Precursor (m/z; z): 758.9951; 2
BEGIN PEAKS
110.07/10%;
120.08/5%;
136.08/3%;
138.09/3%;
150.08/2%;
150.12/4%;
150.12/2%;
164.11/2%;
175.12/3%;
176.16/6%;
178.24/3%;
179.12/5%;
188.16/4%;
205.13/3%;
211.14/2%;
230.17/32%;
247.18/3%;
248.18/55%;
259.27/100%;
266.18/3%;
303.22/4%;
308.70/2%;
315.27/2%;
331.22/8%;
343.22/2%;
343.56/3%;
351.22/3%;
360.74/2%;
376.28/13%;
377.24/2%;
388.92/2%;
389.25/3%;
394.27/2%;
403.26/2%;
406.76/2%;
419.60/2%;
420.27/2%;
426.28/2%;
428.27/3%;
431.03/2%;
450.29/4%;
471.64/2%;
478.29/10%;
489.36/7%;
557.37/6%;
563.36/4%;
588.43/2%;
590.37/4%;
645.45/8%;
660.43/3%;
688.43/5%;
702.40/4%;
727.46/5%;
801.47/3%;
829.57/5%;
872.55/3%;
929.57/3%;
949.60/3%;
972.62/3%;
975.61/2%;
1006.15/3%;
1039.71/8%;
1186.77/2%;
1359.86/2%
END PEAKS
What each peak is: 376.28 y1 +K(+229.16) | 489.36 y2 +L | 588.43 y3 +V | 645.45 y4 +G | 829.57 y6 +AI | 1039.71 y8 +PL | 1186.77 y9 +F | 331.22 b1 +(+229.16)-T | 478.29 b2 +F | 688.43 b4 +PL | 872.55 b6 +AI | 929.57 b7 +G | 303.22 a1 | 450.29 a2 | 660.43 a4 | 120.08 Imm-F | 230.17 cleaved tag
Sequence: (+229.16)-TFPLAIGVLK(+229.16)
Chance of being right: 99%
PTMs: a TMT 6/10/11-plex tag on the N-terminus and a TMT 6/10/11-plex tag on K10
Calculated mass: 1515.9794 Da
Precursor error: -2.5 ppm
Explained intensity: 29%
Bond coverage: 7 of 9
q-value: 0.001
Source protein: Hypoxanthine-guanine phosphoribosyltransferase (hprT, P37472)
Cleavage: one end was not made by the enzyme

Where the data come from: The sample was obtained from Bacillus subtilis PY79. Sample conditions: strain: PY79; material: mature spores; extract: high pH reversed-phase peptide fraction; fraction: 8. Digestion: trypsin. Mass spectrometer used: Orbitrap Fusion.